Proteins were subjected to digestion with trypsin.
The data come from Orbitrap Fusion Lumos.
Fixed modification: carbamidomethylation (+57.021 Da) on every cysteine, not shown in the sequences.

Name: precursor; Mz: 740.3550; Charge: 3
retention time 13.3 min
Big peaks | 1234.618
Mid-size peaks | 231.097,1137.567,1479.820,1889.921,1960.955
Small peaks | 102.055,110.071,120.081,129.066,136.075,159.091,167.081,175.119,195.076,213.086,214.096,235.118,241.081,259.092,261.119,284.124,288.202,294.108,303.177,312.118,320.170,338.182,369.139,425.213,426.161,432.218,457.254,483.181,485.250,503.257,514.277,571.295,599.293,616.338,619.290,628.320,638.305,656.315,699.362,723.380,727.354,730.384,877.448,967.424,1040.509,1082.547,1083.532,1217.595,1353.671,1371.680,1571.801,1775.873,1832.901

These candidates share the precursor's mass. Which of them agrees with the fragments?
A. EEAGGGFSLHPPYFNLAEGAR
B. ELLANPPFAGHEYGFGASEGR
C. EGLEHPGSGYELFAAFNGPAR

The answer is A. Matched ions (b and y): 17 for A, 1 for B and 2 for C.

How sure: near certain, 99%
Identified fragments:
mz,ion
1234.618,y11
1137.567,y10
1889.921,y18
231.097,a2
1960.955,y19
1371.680,y12
110.071,H immonium
259.092,b2
241.081,b2-H2O
503.257,y5
312.118,b3-H2O
1217.595,y11-NH3
730.384,y7
1832.901,y17
303.177,y3
877.448,y8
1353.671,y12-H2O
120.081,F immonium
1775.873,y16
338.182,int SLH
129.066,int AG
616.338,y6
1571.801,y14
483.181,b6-H2O
102.055,a1
432.218,y4
175.119,y1
426.161,b5-H2O
619.290,int PPYFN
1040.509,y9
369.139,b4-H2O
136.075,Y immonium
320.170,int SLH-H2O
235.118,int HP
967.424,b10-H2O
485.250,y5-H2O